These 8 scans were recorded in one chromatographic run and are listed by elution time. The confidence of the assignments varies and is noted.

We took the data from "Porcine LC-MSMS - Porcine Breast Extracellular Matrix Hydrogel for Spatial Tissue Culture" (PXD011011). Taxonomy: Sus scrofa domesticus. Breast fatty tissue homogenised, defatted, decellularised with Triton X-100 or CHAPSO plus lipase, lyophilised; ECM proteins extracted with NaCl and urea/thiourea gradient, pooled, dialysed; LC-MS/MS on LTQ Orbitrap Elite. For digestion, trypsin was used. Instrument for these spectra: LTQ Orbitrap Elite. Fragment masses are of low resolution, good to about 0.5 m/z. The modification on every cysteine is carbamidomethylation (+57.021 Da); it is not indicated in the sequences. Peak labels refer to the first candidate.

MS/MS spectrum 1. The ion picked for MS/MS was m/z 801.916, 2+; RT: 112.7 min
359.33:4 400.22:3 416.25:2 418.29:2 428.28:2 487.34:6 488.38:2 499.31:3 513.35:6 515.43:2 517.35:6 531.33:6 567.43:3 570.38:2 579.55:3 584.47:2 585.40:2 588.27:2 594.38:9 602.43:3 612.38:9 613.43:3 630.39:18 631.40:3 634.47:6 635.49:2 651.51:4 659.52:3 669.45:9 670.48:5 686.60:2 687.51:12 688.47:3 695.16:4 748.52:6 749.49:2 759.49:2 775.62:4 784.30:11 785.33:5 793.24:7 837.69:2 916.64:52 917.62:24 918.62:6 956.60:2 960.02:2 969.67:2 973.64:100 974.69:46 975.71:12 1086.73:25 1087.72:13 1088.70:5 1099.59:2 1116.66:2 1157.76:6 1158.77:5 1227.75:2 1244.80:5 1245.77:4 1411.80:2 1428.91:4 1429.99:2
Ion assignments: 973.64: y9, 916.64: y8, 974.69: y9 13C, 1086.73: y10, 917.62: y8 13C, 630.39: b7, 1087.72: y10 13C, 687.51: b8, 784.30: b9, 669.45: b8-H2O, 612.38: b7-H2O, 517.35: b6, 748.52: y6, 1157.76: y11, 634.47: y5, 785.33: b9 13C, 1158.77: y11 13C, 670.48: b8-H2O 13C, 1428.91: b15, 695.16: y14(2+), 602.43: a7, 631.40: b7 13C, 688.47: b8 13C, 579.55: y11(2+), 499.31: b6-H2O, 659.52: a8, 749.49: y6 13C, 635.49: y5 13C, 969.67: b11, 1411.80: b15-NH3, 1429.99: b15 13C, 428.28: b5-H2O, 1099.59: b12-NH3, 1116.66: b12
What it could be: {"VDGSSALGPANFQAIR": "99%"}
Theoretical neutral mass: 1601.8162 Da
Cleavages seen: 10 of 15
Measured neutral mass: 1601.817 Da
Specificity: one end was not made by the enzyme

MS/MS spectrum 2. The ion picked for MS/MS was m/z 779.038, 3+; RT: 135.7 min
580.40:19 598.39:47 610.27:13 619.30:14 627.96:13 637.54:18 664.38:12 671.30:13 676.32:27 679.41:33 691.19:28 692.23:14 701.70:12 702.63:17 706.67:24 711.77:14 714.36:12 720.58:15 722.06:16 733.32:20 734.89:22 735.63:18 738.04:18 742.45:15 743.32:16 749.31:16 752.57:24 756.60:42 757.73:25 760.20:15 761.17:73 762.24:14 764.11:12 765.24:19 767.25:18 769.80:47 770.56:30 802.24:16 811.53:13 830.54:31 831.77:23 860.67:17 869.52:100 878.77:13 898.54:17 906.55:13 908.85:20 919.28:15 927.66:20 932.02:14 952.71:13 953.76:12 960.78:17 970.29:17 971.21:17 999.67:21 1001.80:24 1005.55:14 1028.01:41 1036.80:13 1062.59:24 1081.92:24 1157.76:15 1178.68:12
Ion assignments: 598.39: b7, 1028.01: b25(2+), 830.54: y9, 752.57: b9, 999.67: b24(2+), 733.32: y8, 927.66: y10 or b22(2+), 802.24: b19(2+), 1157.76: b14, 627.96: b15(2+), 906.55: b11, 1178.68: y13
What it could be: {"TGDAGPVGPPGPPGPPGPPGPPSGGFD": "90%"}
Theoretical neutral mass: 2334.0917 Da
Cleavages seen: 9 of 26
Protein's organism: Sus scrofa
Measured neutral mass: 2334.092 Da
Specificity: one end was not made by the enzyme

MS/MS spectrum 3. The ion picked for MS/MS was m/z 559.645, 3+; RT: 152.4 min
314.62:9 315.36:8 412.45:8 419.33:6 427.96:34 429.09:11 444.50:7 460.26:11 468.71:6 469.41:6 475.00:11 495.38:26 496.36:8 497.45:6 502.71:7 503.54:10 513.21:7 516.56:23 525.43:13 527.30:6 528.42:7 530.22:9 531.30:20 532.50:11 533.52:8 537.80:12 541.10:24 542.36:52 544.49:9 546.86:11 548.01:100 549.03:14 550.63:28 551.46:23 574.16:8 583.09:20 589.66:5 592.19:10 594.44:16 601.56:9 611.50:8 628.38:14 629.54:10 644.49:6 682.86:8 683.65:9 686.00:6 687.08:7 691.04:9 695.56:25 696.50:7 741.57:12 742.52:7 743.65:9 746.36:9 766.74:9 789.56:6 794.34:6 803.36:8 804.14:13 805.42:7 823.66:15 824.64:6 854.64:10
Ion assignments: 542.36: b10(2+), 427.96: b8(2+), 495.38: y4, 695.56: y6, 583.09: b11-H2O(2+), 594.44: y5, 628.38: b6, 525.43: y9(2+), 741.57: b7, 592.19: b11(2+), 854.64: b8, 496.36: y4 13C, 412.45: y7(2+), 696.50: y6 13C, 742.52: b7 13C
What it could be: {"QSLEAVLIQTVYNAK": "85%"}
Theoretical neutral mass: 1675.9145 Da
Cleavages seen: 6 of 14
Measured neutral mass: 1675.913 Da
Specificity: one end was not made by the enzyme

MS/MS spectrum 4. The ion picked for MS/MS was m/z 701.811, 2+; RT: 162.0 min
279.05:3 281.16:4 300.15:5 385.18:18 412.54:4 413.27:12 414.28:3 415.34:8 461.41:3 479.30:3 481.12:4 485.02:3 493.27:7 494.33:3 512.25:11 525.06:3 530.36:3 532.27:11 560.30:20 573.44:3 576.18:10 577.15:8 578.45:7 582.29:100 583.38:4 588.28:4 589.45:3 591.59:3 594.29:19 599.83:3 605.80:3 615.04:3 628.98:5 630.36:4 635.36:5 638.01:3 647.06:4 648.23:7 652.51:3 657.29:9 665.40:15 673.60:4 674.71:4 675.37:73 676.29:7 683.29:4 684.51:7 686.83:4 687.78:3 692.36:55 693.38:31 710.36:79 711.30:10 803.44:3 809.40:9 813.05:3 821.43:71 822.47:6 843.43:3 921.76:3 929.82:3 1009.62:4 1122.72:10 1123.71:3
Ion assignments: 582.29: y5, 710.36: y6, 675.37: b6-H2O, 821.43: b7, 594.29: b5, 665.40: a6, 576.18: b5-H2O, 1122.72: b10, 711.30: y6 13C, 809.40: y7, 676.29: b6-H2O 13C, 822.47: b7 13C, 281.16: y2, 1009.62: y9, 583.38: y5 13C, 481.12: b4, 1123.71: b10 13C, 803.44: b7-H2O, 279.05: b2
What it could be: {"DYDSLVQPGFFD": "99%"}
Theoretical neutral mass: 1401.6089 Da
Cleavages seen: 7 of 11
Measured neutral mass: 1401.607 Da
Specificity: one end was not made by the enzyme

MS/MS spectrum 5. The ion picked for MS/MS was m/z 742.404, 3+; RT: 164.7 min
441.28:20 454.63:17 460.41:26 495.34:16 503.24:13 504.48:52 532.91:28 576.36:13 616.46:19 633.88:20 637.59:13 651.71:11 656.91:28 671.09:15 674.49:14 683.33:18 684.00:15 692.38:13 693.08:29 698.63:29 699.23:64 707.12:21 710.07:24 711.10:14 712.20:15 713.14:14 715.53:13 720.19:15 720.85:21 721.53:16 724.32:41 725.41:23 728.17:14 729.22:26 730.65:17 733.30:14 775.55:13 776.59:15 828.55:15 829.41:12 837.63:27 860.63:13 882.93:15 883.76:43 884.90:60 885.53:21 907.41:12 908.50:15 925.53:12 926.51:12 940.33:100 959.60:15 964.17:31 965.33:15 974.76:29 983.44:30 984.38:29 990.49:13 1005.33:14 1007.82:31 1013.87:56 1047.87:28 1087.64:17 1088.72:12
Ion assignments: 940.33: b19(2+), 504.48: b10(2+), 883.76: b18(2+), 1007.82: b10, 1047.87: b21(2+), 532.91: b11(2+), 837.63: b8, 460.41: y4, 441.28: b4, 633.88: b13(2+), 721.53: b7-NH3, 908.50: b9, 959.60: y9, 776.59: b16(2+), 674.49: y6, 576.36: b12(2+), 860.63: y8
What it could be: {"QNVVPTVVAVGSDVDADVLSKI": "90%"}
Theoretical neutral mass: 2224.1951 Da
Cleavages seen: 12 of 21
Measured neutral mass: 2224.190 Da
Specificity: one end was not made by the enzyme

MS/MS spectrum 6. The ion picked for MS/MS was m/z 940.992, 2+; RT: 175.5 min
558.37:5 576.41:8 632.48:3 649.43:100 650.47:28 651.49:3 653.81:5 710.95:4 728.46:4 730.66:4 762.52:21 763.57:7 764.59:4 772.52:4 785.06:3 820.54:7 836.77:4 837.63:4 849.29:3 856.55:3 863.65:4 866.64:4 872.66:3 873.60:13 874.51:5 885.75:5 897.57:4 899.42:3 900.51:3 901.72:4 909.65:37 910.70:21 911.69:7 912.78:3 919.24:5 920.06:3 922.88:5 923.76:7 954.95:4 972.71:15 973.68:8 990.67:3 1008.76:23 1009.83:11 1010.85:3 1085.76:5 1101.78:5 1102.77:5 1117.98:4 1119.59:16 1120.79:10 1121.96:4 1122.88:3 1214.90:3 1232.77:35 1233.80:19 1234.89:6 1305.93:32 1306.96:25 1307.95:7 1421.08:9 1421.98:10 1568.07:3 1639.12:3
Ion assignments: 649.43: y5, 909.65: y7, 1232.77: b11, 1305.93: y11, 650.47: y5 13C, 1306.96: y11 13C, 1008.76: y8, 762.52: y6, 910.70: y7 13C, 1233.80: b11 13C, 1119.59: b10, 972.71: b9, 873.60: b8, 1009.83: y8 13C, 1120.79: b10 13C, 1421.98: y12 13C, 1421.08: y12, 973.68: b9 13C, 576.41: b5, 763.57: y6 13C, 558.37: b5-H2O, 1101.78: b10-H2O, 874.51: b8 13C, 990.67: y8-H2O, 1639.12: y14, 632.48: y5-NH3, 1214.90: b11-H2O, 1568.07: y13
What it could be: {"EIAFDPSLVFIPTEFR": "99%"}
Theoretical neutral mass: 1879.9720 Da
Cleavages seen: 8 of 15
Measured neutral mass: 1879.969 Da
Specificity: one end was not made by the enzyme

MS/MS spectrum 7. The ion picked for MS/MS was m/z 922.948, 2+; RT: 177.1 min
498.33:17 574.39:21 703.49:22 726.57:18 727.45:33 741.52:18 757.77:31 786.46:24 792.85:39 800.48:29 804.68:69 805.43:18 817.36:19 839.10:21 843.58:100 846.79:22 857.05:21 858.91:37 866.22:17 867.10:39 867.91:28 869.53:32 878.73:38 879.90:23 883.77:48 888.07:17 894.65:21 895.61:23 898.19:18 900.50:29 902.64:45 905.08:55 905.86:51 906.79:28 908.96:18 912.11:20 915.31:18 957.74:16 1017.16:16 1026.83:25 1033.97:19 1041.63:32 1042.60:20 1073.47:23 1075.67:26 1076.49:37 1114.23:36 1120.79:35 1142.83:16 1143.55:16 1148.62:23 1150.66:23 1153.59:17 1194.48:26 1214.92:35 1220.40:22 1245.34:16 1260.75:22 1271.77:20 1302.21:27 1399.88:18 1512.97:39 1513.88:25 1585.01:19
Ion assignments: 804.68: y8, 1512.97: b13, 1041.63: b9, 900.50: y9-NH3 or a8, 1513.88: b13 13C, 786.46: y8-H2O, 703.49: y7, 574.39: y6, 1271.77: b11, 1042.60: b9 13C, 726.57: b6, 1399.88: b12, 1142.83: b10
What it could be: {"NLQQEISDLTEQIAEGG": "50%"}
Measured neutral mass: 1843.881 Da

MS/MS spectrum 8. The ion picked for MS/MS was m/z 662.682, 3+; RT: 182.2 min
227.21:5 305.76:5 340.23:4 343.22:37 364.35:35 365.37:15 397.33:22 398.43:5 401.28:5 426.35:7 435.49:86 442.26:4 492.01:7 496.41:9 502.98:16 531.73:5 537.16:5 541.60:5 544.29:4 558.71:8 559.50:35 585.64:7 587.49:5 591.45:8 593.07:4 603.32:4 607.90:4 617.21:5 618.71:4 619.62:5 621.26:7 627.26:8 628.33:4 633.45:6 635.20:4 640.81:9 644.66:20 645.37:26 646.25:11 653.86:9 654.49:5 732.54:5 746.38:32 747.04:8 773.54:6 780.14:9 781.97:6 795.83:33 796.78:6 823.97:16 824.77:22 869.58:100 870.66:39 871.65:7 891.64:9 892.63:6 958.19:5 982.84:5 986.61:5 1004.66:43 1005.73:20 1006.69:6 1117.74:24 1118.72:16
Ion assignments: 869.58: y8, 435.49: y8(2+), 1004.66: b9, 870.66: y8 13C, 559.50: b10(2+), 795.83: b14(2+), 1117.74: b10, 397.33: y4, 1005.73: b9 13C, 823.97: b15(2+), 1118.72: b10 13C, 502.98: b9(2+), 496.41: y5, 891.64: b8, 591.45: y6-H2O, 492.01: y9(2+), 892.63: b8 13C, 986.61: b9-H2O, 982.84: y9, 398.43: y4 13C, 227.21: y2, 340.23: y3, 607.90: b11(2+)
What it could be: {"SFGDLQDQLLPYIVGIAH": "90%"}
Theoretical neutral mass: 1985.0258 Da
Cleavages seen: 8 of 17
Measured neutral mass: 1985.024 Da
Specificity: one end was not made by the enzyme